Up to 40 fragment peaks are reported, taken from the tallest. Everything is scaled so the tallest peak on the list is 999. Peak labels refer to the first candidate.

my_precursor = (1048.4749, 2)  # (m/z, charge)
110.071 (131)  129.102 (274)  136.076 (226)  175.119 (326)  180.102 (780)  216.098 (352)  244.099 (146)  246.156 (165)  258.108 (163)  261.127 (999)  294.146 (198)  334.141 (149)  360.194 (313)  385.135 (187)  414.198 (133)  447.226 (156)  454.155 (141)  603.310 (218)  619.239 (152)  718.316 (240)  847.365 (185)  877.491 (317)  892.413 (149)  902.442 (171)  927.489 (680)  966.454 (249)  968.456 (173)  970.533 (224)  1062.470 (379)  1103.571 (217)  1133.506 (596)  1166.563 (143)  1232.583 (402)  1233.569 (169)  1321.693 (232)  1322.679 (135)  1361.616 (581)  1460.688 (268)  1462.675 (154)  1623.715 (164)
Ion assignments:
1133.506 → y(10)
1361.616 → y(12)
1232.583 → y(11)
1062.470 → y(9)
216.098 → b(2)
175.119 → y(1)
1460.688 → y(13)
136.076 → imm(Y)
603.310 → y(5)
385.135 → b(4)-NH3
246.156 → y(2)
258.108 → internal GEA
619.239 → b(6)-NH3
Proposed sequence: NTGEAYVEVASQEDVEEAR
Match confidence: confident, 99%
PTMs: none | Precursor mass error: +0.5 ppm | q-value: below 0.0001 | Order taken from the database: N1-T2, G3-Y6, S11-D14, V15-E17

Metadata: Derived from Drosophila melanogaster. Digestion: trypsin. Setup: Q Exactive, HCD.